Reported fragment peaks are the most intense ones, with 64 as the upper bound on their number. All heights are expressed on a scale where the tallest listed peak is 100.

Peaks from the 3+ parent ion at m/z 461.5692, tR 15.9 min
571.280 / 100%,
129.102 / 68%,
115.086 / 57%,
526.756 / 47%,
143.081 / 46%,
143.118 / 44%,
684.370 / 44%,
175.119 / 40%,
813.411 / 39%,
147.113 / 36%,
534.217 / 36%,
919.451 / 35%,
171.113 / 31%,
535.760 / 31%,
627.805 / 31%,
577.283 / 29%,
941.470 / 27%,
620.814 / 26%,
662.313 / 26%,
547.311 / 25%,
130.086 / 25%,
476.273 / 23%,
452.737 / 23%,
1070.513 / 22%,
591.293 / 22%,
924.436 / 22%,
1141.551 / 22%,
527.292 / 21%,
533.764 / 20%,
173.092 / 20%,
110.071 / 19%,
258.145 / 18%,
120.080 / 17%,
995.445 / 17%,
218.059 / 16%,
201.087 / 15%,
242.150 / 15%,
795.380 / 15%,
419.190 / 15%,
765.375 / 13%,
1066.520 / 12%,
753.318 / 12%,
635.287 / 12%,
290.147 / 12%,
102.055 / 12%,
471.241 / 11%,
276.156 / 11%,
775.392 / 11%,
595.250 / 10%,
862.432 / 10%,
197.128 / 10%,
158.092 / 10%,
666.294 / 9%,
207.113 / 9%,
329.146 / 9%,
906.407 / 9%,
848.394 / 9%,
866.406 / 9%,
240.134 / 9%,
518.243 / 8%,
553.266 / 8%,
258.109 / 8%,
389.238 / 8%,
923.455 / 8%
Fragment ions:
571.280	y10++
129.102	y1-H2O
115.086	a2
526.756	y9-H2O++
143.081	b2
143.118	internal AV-CO
684.370	y6
813.411	y7
147.113	y1
171.113	internal AV
535.760	y9++
941.470	y8
620.814	y11++
547.311	y5
130.086	y1-NH3
476.273	y4
1070.513	y9
924.436	y8-NH3
1141.551	y10
173.092	internal AE-CO
110.071	imm. H
258.145	y2-H2O
201.087	internal AE
242.150	b3
102.055	imm. E
471.241	y8++
276.156	y2
329.146	internal AEQ
553.266	b6-NH3
258.109	internal EQ
389.238	y3
923.455	y8-H2O
Matches:
1. AAVAEQEHASLEK (0.99)
Modified residues: none | Formula: C58H95N17O22 | Calculated mass: 1381.6838 Da | Share of listed intensity explained: 63% | Bond coverage: 11 of 12 | Protein: N-acetylgalactosaminide beta-1,3-galactosyltransferase (TGME49_239752, S8FAQ9) | Taxon: Toxoplasma gondii | Order not shown by the fragments: none

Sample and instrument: Species of origin: Toxoplasma gondii ME49. Experimental condition: strain: ME49; extract: in-gel tryptic digest. Digestion of the proteins employed trypsin. The instrument used was Orbitrap Eclipse.